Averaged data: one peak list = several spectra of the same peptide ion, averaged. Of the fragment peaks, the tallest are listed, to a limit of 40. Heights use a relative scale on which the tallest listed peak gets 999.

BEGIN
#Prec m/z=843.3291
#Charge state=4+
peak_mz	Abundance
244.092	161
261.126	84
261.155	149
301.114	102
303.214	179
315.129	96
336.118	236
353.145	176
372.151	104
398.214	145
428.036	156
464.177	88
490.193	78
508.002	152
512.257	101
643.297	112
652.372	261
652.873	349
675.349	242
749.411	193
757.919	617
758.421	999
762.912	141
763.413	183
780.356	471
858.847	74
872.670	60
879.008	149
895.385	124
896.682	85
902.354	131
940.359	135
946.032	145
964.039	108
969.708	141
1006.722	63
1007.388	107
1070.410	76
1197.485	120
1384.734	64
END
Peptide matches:
1. YGDQAMAGMDHSQMMGHMGHGNMN(+0.98)HMNHGGK 85%
Modified residues: deamidation on N24
Calculated mass: 3369.2872 Da
Bond coverage: 12 of 30
Protein: Multicopper oxidase CueO (cueO, P36649)
Organism: Escherichia coli
Order not shown by the fragments: Y1-D3, A7-M15, G16-H20, G21-M23, G29-K31
Fragment annotation: 261.16 (y3 +GGK); 398.21 (y4 +H); 512.26 (y5 +N); 643.30 (y6 +M); 780.36 (y7 +H); 895.39 (y8 +N(+0.98)); 1197.49 (y11 +GNM); 858.85 (y16^2+); 902.35 (y25^3+); 946.03 (y26^3+ +M); 969.71 (y27^3+ +A); 336.12 (b3 +YGD); 464.18 (b4 +Q); 301.11 (GDQ internal); 315.13 (DQA internal); 372.15 (GDQA internal)

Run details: The specimen is from Escherichia coli. Fragmentation method: HCD.